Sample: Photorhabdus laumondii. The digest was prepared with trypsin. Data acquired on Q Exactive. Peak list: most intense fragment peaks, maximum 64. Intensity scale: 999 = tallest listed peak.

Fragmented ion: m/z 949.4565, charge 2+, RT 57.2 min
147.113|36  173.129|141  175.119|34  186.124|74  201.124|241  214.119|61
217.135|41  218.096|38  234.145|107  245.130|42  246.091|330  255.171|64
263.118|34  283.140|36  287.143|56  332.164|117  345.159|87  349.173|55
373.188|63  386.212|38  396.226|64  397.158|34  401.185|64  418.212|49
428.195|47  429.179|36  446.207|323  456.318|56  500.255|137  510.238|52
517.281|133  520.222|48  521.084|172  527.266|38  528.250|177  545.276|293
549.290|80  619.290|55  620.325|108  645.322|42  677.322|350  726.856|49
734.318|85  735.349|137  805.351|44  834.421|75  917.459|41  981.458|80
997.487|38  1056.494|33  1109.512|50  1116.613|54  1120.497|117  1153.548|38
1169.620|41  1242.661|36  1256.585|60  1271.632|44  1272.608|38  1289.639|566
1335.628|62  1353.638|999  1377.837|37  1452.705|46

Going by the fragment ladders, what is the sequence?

Converting the precursor at m/z 949.4565 (2+) to neutral mass gives 1896.898 Da.

The y ladder begins at 19.018 (water plus a proton) and is read from the C-terminus:
y1 147.113: +128.095 = K
y2 234.145: +87.032 = S
y3 349.173: +115.028 = D
y5 549.290: +200.117 = a gap that may be L/I + S, or T + V (this step gives no order)
y6 620.325: +71.035 = A
y7 735.349: +115.024 = D
y8 834.421: +99.072 = V
y9 981.458: +147.037 = M(+15.99)
y10 1109.512: +128.054 = Q
y11 1256.585: +147.073 = F
y12 1353.638: +97.053 = P
y13 1452.705: +99.067 = V
Interval from the last y ion to the full peptide (MH+): 445.20 = an unassigned stretch

b fragments, read from the N-terminus, starting with one proton (1.007):
b2 201.124: +200.117 = a gap that may be L/I + S, or T + V (this step gives no order)
b3 332.164: +131.040 = M
b4 446.207: +114.043 = N
b5 545.276: +99.069 = V
b(n) 917.459: +372.183 = an unassigned stretch

Together the steps give (200.117 Da)MNVPFQM[Oxidation]VDA(200.117 Da)DSK, with each open stretch written as its mass.

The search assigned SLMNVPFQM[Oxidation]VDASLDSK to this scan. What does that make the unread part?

200.117 = SL (calculated 200.116)
200.117 = SL (calculated 200.116)
Its calculated mass is 1896.896 Da, and the precursor gives 1896.898.

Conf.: 0.99
Annotation: y1 147.113, a2 173.129, internal-NV-CO 186.124, b2 201.124, internal-NV 214.119, internal-LM-CO 217.135, internal-MN-CO 218.096, y2 234.145, internal-LM 245.130, internal-MN 246.091, b3 332.164, internal-MNV 345.159, y3 349.173, internal-PFQ 373.188, a4 418.212, b4-H2O 428.195, b4-NH3 429.179, b4 446.207, a5 517.281, internal-PFQM[Oxidation] 520.222, b5-H2O 527.266, b5-NH3 528.250, b5 545.276, y5 549.290, internal-PFQM[Oxidation]V 619.290, y6 620.325, y12-CH4SO++ 645.322, y12++ 677.322, y13++ 726.856, internal-PFQM[Oxidation]VD 734.318, y7 735.349, y8 834.421, b8 917.459, y9 981.458, y10 1109.512, y11 1256.585, y12-CH4SO 1289.639, y12-H2O 1335.628, y12 1353.638, y13 1452.705